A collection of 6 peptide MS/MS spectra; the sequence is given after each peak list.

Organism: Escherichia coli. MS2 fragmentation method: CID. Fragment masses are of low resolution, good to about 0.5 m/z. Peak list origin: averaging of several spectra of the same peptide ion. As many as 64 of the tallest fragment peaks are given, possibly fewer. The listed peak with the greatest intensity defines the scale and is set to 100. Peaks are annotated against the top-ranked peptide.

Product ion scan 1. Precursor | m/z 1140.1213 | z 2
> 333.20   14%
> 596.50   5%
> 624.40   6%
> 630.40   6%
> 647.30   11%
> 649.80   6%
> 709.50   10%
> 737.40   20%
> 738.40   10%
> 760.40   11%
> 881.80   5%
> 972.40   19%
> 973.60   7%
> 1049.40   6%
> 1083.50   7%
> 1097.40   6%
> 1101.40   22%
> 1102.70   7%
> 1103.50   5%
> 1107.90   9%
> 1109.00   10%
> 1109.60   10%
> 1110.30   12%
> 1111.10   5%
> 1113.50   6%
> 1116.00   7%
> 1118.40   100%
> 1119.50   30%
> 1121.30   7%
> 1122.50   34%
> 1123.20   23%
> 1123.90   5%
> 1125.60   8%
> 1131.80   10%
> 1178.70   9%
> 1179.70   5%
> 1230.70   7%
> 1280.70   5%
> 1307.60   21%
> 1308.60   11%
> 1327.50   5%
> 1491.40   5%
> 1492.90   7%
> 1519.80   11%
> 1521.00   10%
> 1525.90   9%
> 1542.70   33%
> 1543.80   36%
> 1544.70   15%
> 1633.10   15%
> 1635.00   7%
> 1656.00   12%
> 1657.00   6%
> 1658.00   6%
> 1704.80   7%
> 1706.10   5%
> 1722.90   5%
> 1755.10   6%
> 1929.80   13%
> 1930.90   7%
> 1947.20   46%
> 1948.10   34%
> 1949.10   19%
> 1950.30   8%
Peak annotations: 333.20 -> y3; 596.50 -> a6; 624.40 -> b6; 630.40 -> y6-NH3; 647.30 -> y6; 709.50 -> a7; 737.40 -> b7; 738.40 -> b7 isotope; 760.40 -> y7; 972.40 -> y9; 973.60 -> y9 isotope; 1049.40 -> b10; 1083.50 -> y10-H2O; 1101.40 -> y10; 1178.70 -> b11; 1179.70 -> b11 isotope; 1230.70 -> y11; 1307.60 -> b12; 1308.60 -> b12 isotope; 1327.50 -> y12-NH3; 1519.80 -> b14; 1521.00 -> b14 isotope; 1542.70 -> y14; 1543.80 -> y14 isotope; 1633.10 -> b15; 1656.00 -> y15; 1657.00 -> y15 isotope; 1755.10 -> y16; 1947.20 -> b18; 1948.10 -> b18 isotope
Candidates, best first: {"TRPAVVIPTNEELVIAQDASR": 0.90}

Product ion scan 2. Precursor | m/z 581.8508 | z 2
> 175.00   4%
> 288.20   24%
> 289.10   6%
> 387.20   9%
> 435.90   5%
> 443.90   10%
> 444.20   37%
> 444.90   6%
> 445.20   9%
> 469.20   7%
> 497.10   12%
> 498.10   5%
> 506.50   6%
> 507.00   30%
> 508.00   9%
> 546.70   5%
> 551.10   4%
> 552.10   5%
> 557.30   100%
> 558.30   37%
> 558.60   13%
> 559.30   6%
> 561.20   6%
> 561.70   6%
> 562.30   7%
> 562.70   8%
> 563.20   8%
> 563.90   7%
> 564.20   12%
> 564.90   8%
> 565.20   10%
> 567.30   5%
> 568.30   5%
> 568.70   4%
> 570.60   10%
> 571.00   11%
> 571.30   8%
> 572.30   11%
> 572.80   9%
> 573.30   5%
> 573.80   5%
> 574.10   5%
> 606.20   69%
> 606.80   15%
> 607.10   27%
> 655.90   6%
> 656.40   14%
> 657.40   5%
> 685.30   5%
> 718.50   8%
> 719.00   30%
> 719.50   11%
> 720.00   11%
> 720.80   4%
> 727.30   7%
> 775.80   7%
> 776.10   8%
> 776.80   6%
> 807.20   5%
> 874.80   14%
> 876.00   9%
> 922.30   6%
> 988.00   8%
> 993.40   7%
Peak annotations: 175.00 -> y1; 288.20 -> y2; 387.20 -> y3; 444.20 -> y4; 469.20 -> y9^2; 507.00 -> b5; 508.00 -> b5 isotope; 557.30 -> y5; 558.30 -> y5 isotope; 572.80 -> parent-H2O^2; 606.20 -> b6; 656.40 -> y6; 657.40 -> y6 isotope; 719.50 -> b7; 727.30 -> y7
Candidates, best first: {"Q(pyro)NPLAVLGVLR": 0.99}

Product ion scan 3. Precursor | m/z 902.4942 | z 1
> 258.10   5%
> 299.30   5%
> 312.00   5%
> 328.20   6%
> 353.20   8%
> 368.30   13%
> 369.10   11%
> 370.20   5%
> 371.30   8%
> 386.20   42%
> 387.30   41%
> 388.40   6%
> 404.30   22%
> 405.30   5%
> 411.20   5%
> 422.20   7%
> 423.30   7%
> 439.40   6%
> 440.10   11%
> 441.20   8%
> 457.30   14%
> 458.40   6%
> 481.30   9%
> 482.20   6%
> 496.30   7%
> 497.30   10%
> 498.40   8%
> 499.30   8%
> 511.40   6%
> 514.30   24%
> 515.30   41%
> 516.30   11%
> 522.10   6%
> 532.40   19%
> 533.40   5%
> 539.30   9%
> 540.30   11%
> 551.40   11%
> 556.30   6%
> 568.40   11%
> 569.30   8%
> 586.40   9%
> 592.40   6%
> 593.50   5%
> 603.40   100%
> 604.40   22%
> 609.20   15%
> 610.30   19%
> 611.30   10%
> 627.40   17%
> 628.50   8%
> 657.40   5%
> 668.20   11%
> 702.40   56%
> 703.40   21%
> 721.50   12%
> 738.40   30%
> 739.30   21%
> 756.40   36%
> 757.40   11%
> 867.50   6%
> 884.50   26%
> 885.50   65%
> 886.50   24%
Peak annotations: 353.20 -> b4-H2O; 404.30 -> y3; 405.30 -> y3 isotope; 481.30 -> b5-H2O; 499.30 -> b5; 514.30 -> y4-H2O; 515.30 -> y4-NH3; 516.30 -> y4-NH3 isotope; 532.40 -> y4; 533.40 -> y4 isotope; 603.40 -> y5; 604.40 -> y5 isotope; 627.40 -> b6; 628.50 -> b6 isotope; 702.40 -> y6; 703.40 -> y6 isotope; 738.40 -> b7-H2O; 756.40 -> b7; 757.40 -> b7 isotope; 884.50 -> parent-H2O; 885.50 -> parent-NH3
Candidates, best first: {"SLVAQQEK": 0.98}

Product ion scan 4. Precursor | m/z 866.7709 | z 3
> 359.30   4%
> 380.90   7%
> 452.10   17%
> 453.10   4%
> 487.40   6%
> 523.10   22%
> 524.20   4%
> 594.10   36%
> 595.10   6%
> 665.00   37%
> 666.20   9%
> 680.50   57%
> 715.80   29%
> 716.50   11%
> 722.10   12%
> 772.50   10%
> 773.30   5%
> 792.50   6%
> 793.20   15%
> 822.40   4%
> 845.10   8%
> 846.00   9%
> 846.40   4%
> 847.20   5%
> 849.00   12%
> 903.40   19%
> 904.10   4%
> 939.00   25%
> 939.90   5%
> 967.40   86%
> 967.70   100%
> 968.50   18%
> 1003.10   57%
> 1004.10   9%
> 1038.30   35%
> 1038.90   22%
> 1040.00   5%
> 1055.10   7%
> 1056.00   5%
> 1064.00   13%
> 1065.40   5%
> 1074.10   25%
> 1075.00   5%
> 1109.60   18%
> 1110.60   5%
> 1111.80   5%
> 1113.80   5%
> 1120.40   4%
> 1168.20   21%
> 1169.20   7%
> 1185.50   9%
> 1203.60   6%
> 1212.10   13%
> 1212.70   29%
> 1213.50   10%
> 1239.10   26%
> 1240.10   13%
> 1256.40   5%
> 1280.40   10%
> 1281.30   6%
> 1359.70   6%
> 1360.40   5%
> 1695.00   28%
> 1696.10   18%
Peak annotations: 380.90 -> b4; 452.10 -> b5; 453.10 -> b5 isotope; 523.10 -> b6; 524.20 -> b6 isotope; 594.10 -> b7; 595.10 -> b7 isotope; 665.00 -> b8; 680.50 -> y13^2; 715.80 -> y14^2; 722.10 -> b9; 772.50 -> y15^2; 793.20 -> b10; 846.00 -> y16^2; 903.40 -> y17^2; 939.00 -> y18^2; 967.70 -> y19^2; 1003.10 -> y20^2; 1038.30 -> y21^2; 1074.10 -> y22^2; 1109.60 -> y23^2; 1120.40 -> b24^2; 1203.60 -> b26-H2O^2; 1212.70 -> b26^2
Candidates, best first: {"Q(pyro)AVVAAAAGADFIAPSAAM(ox)DGQVQAIR": 0.99}

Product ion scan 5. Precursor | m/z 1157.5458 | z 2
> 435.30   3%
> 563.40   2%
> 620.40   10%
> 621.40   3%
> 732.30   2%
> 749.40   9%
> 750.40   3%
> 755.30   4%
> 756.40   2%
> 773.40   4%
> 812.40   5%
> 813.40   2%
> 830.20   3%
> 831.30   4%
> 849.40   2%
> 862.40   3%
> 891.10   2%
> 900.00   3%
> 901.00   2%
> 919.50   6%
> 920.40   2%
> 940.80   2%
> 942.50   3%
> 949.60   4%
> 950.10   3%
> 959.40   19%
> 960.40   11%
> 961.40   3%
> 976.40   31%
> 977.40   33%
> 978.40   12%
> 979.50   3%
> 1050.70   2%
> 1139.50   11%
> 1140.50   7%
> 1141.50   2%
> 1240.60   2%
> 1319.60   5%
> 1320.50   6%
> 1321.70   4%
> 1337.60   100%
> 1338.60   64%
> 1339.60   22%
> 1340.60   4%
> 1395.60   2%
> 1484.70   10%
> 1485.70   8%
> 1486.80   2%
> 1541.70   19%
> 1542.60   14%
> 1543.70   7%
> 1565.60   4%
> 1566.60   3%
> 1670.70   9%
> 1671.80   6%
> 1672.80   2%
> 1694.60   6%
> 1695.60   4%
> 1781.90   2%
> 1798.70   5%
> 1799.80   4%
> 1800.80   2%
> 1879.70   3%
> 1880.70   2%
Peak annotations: 435.30 -> y3; 620.40 -> y6; 621.40 -> y6 isotope; 732.30 -> y7-NH3; 749.40 -> y7; 750.40 -> y7 isotope; 755.30 -> b7-H2O; 773.40 -> b7; 812.40 -> b8-H2O; 862.40 -> y8; 900.00 -> y17^2; 919.50 -> y9; 920.40 -> y9 isotope; 959.40 -> y10-NH3 or b9-H2O; 976.40 -> y10; 977.40 -> b9; 978.40 -> b9 isotope; 1050.70 -> y20^2; 1139.50 -> y11; 1140.50 -> y11 isotope; 1240.60 -> y12; 1319.60 -> y13-H2O; 1337.60 -> y13; 1395.60 -> b13; 1484.70 -> y14; 1485.70 -> y14 isotope; 1541.70 -> y15; 1542.60 -> y15 isotope; 1670.70 -> y16; 1671.80 -> y16 isotope; 1798.70 -> y17; 1799.80 -> y17 isotope
Candidates, best first: {"TLCVVQEGFPTYGGLEGGAMER": 0.99}

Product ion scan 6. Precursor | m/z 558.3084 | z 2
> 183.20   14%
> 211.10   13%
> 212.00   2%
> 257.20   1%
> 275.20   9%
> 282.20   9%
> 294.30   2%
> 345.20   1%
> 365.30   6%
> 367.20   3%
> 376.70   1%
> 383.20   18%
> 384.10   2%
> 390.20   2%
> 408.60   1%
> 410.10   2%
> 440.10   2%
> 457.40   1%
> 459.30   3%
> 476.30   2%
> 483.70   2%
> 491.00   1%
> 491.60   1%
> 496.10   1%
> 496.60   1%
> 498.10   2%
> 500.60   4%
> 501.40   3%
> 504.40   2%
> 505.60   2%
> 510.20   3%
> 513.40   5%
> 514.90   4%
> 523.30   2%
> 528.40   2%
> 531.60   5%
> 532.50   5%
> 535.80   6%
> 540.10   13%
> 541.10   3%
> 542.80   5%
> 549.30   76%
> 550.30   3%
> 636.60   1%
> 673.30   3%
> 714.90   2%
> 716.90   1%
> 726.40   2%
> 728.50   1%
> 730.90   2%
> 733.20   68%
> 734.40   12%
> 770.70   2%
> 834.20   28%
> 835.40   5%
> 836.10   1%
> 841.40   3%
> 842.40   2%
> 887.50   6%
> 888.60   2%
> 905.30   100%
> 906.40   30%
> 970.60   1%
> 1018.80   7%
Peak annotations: 183.20 -> a2; 211.10 -> b2; 275.20 -> y3; 282.20 -> b3; 365.30 -> b4-H2O; 367.20 -> y7^2; 383.20 -> b4; 384.10 -> b4 isotope; 549.30 -> parent-H2O^2; 733.20 -> y7; 834.20 -> y8; 841.40 -> b8; 842.40 -> b8 isotope; 887.50 -> y9-H2O; 888.60 -> y9-H2O isotope; 905.30 -> y9; 906.40 -> y9 isotope
Candidates, best first: {"PIATPVFDGAK": 0.99}